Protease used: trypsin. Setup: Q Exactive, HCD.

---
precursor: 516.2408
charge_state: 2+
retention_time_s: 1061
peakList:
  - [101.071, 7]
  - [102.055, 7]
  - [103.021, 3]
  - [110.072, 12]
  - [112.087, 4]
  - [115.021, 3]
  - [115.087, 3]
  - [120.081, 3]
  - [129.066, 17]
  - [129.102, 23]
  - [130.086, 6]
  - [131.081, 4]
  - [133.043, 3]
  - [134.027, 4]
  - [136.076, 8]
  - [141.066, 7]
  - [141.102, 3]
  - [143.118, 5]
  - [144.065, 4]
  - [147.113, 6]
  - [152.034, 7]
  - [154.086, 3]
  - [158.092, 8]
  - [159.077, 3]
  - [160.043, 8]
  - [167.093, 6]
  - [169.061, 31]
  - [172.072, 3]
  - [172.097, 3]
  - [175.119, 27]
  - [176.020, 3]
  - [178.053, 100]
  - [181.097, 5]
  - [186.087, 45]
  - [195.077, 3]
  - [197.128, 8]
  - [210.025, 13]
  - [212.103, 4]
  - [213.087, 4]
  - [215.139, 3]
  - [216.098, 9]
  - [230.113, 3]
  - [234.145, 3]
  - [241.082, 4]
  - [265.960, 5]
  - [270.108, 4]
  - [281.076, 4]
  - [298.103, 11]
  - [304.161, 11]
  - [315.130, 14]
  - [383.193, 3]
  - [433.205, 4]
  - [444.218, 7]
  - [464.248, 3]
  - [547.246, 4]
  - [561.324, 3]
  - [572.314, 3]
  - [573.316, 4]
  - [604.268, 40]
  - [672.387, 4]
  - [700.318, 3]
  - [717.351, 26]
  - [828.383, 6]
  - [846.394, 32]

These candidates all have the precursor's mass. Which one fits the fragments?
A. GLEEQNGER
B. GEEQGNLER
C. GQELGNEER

GQELGNEER, labeled C. Matched b and y ion counts: 2 for A, 2 for B and 9 for C.

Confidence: 99%
Assignments:
101.071,Q immonium
102.055,E immonium
112.087,R-NH3 immonium
158.092,a2
169.061,b2-NH3
172.072,int GN
175.119,y1
186.087,b2
298.103,b3-NH3
304.161,y2
315.130,b3
433.205,y3
547.246,y4
604.268,y5
717.351,y6
828.383,y7-H2O
846.394,y7